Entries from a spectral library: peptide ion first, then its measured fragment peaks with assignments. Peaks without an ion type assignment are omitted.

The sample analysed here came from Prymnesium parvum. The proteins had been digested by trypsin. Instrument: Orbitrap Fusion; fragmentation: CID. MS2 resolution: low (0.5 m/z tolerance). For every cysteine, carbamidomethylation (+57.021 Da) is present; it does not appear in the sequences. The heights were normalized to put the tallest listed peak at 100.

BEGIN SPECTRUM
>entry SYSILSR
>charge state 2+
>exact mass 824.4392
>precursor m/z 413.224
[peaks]
175.2[1.9](y1)  223.1[58.9](a2)  251.1[44.4](b2)  262.2[7.6](y2)  279.2[2.5](y5-18(2+))  321.2[9.7](b3-17)
338.2[7.8](b3)  375.2[19.3](y3)  404.3[79.7](parent-18(2+))  433.2[8.7](b4-18)  451.2[4.6](b4)  488.3[9.9](y4)
546.3[2.2](b5-18)  557.4[4.5](y5-18)  564.3[3.9](b5)  575.4[100.0](y5)  651.3[1.2](b6)
END SPECTRUM
Conf.: near certain, 99%

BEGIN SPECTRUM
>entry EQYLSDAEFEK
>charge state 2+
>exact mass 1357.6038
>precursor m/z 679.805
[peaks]
240.1[7.5](b2-18)  258.1[6.0](b2)  276.1[3.3](y2)  403.2[55.7](b3-18)  421.2[2.9](b3)  423.3[14.8](y3)
424.2[2.6](y3 iso1)  516.3[40.2](b4-18)  551.3[6.6](y9(2+))  552.3[11.0](y4)  553.2[1.7](y4 iso1)  603.3[14.9](b5-18)
621.3[1.5](b5)  623.4[11.9](y5)  624.3[2.5](y5 iso1)  670.8[10.0](parent-18(2+))  718.3[3.7](b6-18)  738.4[29.8](y6)
739.4[8.0](y6 iso1)  789.4[9.8](b7-18)  825.4[100.0](y7)  826.4[30.2](y7 iso1)  918.4[8.9](b8-18)  936.5[1.2](b8)
938.5[20.4](y8)  939.5[7.8](y8 iso1)  1065.4[2.6](b9-18)  1101.6[18.7](y9)  1102.6[9.2](y9 iso1)  1194.4[4.3](b10-18)
END SPECTRUM
Conf.: near certain, 99%

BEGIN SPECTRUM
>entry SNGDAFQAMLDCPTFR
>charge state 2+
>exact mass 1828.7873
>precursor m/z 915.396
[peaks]
445.2[7.0](b5)  520.3[75.4](y4)  521.3[34.6](y4 iso1)  575.2[16.0](b6-17)  592.2[9.9](b6)  680.3[100.0](y5)
703.4[14.0](b7-17)  720.3[14.9](b7)  774.3[23.4](b8-17)  775.3[14.4](b8-17 iso1)  791.3[17.9](b8)  795.4[63.8](y6)
815.3[6.6](y14(2+))  904.4[7.1](b9-18)  905.4[14.0](b9-17)  908.5[56.2](y7)  1017.5[10.4](b10-18)  1018.4[15.8](b10-17)
1035.4[18.2](b10)  1039.6[48.9](y8)  1110.5[40.7](y9)  1133.4[9.0](b11-17)  1150.5[26.9](b11)  1238.5[18.1](y10)
1310.5[13.9](b12)  1385.6[10.7](y11)  1456.7[7.1](y12)
END SPECTRUM
Conf.: near certain, 99%